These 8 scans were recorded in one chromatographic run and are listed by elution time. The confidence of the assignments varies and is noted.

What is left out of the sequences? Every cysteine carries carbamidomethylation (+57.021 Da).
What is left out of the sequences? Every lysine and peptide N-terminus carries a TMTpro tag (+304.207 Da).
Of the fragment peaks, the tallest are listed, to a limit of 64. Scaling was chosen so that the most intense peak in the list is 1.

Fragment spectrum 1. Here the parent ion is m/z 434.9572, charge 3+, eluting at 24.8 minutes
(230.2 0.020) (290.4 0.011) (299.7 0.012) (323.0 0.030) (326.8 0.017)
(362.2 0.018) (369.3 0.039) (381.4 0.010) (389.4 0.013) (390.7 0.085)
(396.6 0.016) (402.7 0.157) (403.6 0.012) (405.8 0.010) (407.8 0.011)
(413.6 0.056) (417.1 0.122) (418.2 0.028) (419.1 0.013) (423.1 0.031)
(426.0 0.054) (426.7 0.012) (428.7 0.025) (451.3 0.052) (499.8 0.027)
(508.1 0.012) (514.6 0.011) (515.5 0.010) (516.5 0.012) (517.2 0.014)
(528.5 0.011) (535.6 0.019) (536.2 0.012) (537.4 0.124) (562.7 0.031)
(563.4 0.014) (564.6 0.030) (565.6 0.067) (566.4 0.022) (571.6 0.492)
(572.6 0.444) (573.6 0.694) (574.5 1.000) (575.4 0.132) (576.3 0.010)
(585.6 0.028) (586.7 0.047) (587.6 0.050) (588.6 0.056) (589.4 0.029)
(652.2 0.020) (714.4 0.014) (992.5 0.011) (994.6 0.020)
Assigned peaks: -
Best candidate: unidentified

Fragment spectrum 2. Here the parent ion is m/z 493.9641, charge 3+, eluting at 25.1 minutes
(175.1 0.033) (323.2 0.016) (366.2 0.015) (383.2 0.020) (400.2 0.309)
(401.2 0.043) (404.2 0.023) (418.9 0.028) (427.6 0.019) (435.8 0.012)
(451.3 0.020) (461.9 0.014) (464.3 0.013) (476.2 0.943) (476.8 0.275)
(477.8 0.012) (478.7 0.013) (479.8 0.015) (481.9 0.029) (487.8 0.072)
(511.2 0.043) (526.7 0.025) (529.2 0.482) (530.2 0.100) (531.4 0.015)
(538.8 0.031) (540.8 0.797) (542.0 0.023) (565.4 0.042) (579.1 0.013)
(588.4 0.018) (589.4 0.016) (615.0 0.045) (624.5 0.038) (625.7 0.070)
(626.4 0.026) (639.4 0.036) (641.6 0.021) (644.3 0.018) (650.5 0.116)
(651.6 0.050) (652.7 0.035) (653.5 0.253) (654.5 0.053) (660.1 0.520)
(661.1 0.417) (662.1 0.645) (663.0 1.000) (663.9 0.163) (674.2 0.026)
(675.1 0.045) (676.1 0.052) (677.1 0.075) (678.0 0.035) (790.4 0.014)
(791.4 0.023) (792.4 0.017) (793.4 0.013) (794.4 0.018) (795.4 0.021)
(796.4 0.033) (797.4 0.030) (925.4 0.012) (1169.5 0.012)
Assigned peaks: 175.1 y1, 400.2 y3, 529.2 y4, 644.3 y5, 538.8 y6^2+, 404.2 b1, 418.9 b2^2+, 476.2 b3^2+, 540.8 b4^2+, 653.5 b6^2+, 383.2 y3-NH3, 511.2 y4-H2O, 626.4 y5-H2O, 401.2 y3 isotope, 530.2 y4 isotope
Best candidate: VKDEPQR
Confidence in the match: very likely, 95%
Monoisotopic mass: 1478.8702 Da
Mass error: +0.2 ppm
Matched intensity: 42%
Cleavages seen: 5 of 6

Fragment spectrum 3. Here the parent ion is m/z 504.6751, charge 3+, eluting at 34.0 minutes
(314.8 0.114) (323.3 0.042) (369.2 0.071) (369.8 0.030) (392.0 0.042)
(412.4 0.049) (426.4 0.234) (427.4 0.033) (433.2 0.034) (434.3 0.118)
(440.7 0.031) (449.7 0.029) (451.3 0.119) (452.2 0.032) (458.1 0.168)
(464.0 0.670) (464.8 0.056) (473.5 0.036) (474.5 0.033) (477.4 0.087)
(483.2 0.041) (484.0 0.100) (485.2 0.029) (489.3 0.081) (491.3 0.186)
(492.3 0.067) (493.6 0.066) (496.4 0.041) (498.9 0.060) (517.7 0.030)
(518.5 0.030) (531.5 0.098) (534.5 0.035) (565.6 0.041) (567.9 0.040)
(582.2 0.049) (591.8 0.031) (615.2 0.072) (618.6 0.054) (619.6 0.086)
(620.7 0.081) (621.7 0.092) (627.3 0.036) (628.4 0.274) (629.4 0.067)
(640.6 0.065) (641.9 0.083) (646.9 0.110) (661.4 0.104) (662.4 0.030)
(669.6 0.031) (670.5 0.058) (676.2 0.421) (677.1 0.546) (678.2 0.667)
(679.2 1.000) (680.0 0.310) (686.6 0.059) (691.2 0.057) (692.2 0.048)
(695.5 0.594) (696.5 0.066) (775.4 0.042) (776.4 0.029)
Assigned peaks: -
Best candidate: unassigned

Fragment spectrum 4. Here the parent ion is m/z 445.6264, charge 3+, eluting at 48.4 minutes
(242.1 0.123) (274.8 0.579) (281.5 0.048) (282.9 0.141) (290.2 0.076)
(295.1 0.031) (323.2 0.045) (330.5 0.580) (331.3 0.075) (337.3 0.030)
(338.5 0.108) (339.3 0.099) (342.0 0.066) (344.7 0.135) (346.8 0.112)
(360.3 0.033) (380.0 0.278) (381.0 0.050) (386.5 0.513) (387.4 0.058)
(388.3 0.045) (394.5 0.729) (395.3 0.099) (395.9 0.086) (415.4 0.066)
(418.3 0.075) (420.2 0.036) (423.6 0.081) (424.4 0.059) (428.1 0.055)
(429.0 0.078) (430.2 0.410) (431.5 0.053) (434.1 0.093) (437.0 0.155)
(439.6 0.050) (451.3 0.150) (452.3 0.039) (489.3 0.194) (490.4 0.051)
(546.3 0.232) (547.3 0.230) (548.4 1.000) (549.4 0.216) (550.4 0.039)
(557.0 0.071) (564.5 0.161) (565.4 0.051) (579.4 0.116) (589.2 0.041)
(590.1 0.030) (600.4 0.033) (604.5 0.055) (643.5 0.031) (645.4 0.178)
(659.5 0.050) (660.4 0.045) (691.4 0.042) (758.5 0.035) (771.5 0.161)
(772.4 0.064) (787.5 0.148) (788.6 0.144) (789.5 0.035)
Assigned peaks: 451.3 y1, 564.5 y2, 282.9 y2^2+, 346.8 y3^2+, 489.3 b2, 643.5 b4, 771.5 b5, 386.5 b5^2+, 546.3 y2-H2O, 452.3 y1 isotope, 490.4 b2 isotope, 565.4 y2 isotope, 772.4 b5 isotope
Best candidate: ALPGQLK
Confidence in the match: long shot, 35%

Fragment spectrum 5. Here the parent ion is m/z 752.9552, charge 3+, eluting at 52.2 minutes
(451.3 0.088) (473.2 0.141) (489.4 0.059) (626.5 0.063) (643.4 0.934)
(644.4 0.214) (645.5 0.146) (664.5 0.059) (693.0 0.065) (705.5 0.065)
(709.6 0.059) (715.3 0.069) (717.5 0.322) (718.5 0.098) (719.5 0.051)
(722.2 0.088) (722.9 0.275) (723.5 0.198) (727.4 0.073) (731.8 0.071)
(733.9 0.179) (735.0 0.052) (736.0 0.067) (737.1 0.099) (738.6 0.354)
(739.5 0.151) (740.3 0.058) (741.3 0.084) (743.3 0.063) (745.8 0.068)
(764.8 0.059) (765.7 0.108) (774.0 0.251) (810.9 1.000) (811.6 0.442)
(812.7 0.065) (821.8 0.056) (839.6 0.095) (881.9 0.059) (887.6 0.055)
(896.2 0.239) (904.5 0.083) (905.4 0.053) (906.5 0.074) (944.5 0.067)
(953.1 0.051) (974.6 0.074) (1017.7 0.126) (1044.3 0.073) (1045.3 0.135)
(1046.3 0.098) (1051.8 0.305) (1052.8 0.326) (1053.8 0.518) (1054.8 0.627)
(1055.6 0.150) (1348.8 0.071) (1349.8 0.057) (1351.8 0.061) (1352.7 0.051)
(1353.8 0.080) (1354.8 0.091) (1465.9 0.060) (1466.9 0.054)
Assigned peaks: -
Best candidate: unassigned

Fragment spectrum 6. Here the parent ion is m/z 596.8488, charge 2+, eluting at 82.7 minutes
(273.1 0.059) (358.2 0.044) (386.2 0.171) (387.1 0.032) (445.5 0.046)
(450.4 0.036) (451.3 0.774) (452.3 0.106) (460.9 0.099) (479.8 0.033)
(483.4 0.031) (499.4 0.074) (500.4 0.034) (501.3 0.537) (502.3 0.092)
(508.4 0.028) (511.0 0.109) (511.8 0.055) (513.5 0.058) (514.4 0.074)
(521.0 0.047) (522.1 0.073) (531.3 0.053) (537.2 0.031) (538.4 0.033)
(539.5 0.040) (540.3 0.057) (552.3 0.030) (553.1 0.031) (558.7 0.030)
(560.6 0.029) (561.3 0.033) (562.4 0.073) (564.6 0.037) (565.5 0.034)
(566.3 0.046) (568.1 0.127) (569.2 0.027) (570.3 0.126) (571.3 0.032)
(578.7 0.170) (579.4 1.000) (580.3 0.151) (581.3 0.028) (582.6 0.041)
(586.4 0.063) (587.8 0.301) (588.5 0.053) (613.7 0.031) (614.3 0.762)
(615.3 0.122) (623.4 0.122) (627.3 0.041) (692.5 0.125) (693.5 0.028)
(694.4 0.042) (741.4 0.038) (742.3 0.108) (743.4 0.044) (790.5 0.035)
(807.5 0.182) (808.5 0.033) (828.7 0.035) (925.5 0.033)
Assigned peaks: -
Best candidate: no reliable match

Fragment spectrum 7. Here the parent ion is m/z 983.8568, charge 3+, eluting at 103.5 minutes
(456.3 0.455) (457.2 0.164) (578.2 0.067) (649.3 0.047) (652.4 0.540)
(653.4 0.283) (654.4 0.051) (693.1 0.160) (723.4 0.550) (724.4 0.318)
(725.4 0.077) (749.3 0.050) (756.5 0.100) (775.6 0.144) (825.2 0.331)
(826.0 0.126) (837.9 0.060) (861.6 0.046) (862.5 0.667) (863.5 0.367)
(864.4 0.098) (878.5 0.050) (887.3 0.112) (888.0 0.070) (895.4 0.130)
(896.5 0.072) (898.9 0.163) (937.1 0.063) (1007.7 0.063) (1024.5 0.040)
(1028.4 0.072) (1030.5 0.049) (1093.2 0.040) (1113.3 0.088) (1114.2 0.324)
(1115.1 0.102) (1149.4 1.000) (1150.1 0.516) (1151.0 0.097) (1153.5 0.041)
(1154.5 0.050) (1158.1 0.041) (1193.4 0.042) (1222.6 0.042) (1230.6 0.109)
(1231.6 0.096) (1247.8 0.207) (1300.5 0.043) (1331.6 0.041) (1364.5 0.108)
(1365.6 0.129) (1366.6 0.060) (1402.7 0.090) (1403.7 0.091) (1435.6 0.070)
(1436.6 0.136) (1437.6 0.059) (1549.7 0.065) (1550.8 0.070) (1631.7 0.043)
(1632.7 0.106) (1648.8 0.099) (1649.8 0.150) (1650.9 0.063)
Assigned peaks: -
Best candidate: no peptide assigned

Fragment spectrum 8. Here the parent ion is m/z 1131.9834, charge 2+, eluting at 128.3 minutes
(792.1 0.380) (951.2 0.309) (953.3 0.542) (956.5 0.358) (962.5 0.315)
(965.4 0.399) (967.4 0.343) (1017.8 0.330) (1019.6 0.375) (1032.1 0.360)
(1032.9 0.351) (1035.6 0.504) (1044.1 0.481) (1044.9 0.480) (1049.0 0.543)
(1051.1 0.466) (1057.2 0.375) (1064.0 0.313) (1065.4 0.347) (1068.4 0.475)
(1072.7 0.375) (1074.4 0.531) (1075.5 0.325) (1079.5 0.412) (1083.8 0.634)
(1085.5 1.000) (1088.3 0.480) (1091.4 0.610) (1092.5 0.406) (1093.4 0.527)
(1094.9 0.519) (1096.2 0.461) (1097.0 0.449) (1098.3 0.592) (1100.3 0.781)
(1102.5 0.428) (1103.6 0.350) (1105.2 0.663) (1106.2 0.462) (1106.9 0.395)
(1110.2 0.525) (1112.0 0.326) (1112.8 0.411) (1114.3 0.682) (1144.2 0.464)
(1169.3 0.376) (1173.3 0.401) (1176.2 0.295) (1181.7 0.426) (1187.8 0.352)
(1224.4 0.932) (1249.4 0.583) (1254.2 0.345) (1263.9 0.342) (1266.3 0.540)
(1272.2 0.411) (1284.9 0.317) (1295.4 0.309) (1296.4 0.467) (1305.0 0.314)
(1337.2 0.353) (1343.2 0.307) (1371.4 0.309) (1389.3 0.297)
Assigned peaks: -
Best candidate: none found

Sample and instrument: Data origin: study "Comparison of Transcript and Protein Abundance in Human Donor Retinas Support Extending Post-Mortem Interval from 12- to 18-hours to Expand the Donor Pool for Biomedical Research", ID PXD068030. Organism(s): Homo sapiens. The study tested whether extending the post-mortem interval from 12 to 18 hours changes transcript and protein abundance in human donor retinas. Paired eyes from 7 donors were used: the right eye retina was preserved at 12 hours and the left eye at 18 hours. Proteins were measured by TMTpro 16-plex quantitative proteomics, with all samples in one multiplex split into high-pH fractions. Conditions of this sample: material: retina (macular punch inferior to fovea); mixed in multiplex: post-mortem interval 12 h and 18 h, 7 donors; fraction: high pH fraction 24% acetonitrile. The peptides come from proteins digested with trypsin. The measurements used Orbitrap Eclipse as the mass spectrometer and CID for fragmentation. Expect fragment mass errors of up to 0.5 m/z.